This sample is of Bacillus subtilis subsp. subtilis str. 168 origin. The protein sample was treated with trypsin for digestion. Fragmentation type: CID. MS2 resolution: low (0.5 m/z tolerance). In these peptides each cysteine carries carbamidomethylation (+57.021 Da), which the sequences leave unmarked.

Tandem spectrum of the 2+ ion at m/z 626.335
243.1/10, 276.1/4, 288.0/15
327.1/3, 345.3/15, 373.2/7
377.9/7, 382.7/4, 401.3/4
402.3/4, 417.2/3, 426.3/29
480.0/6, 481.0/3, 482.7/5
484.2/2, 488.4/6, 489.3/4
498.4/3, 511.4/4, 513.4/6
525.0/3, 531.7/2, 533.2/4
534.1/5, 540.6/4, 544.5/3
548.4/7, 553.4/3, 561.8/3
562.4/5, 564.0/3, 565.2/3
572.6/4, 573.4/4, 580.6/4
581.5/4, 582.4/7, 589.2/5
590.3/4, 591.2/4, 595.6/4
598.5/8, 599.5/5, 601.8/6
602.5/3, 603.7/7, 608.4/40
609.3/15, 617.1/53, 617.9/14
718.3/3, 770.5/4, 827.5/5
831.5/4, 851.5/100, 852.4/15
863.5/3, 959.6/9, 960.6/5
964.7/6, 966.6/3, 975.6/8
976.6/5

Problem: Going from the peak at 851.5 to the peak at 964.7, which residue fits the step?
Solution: The gap comes to 113.2. The residue that fits is leucine or isoleucine (L/I), residue mass 113.1.

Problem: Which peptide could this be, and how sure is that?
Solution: GVMIPHQNVTR, 99%

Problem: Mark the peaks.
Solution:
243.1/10 n/a, 276.1/4 y2, 288.0/15 b3
327.1/3 n/a, 345.3/15 n/a, 373.2/7 a4
377.9/7 n/a, 382.7/4 n/a, 401.3/4 b4
402.3/4 n/a, 417.2/3 n/a, 426.3/29 y7++
480.0/6 n/a, 481.0/3 n/a, 482.7/5 n/a
484.2/2 n/a, 488.4/6 n/a, 489.3/4 n/a
498.4/3 b5, 511.4/4 n/a, 513.4/6 n/a
525.0/3 n/a, 531.7/2 n/a, 533.2/4 n/a
534.1/5 n/a, 540.6/4 n/a, 544.5/3 n/a
548.4/7 n/a, 553.4/3 n/a, 561.8/3 n/a
562.4/5 n/a, 564.0/3 n/a, 565.2/3 n/a
572.6/4 n/a, 573.4/4 n/a, 580.6/4 n/a
581.5/4 n/a, 582.4/7 n/a, 589.2/5 n/a
590.3/4 n/a, 591.2/4 n/a, 595.6/4 n/a
598.5/8 n/a, 599.5/5 n/a, 601.8/6 n/a
602.5/3 n/a, 603.7/7 n/a, 608.4/40 n/a
609.3/15 n/a, 617.1/53 n/a, 617.9/14 n/a
718.3/3 n/a, 770.5/4 n/a, 827.5/5 n/a
831.5/4 n/a, 851.5/100 y7, 852.4/15 y7 13C
863.5/3 n/a, 959.6/9 b9-NH3, 960.6/5 b9-NH3 13C
964.7/6 y8, 966.6/3 n/a, 975.6/8 n/a
976.6/5 n/a

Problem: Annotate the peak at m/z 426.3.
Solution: m/z 426.3: y7++, the last 7 residues (PHQNVTR), charge 2+.

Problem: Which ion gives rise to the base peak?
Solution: Identity of m/z 851.5: y7 - the last 7 residues (PHQNVTR), charge 1+.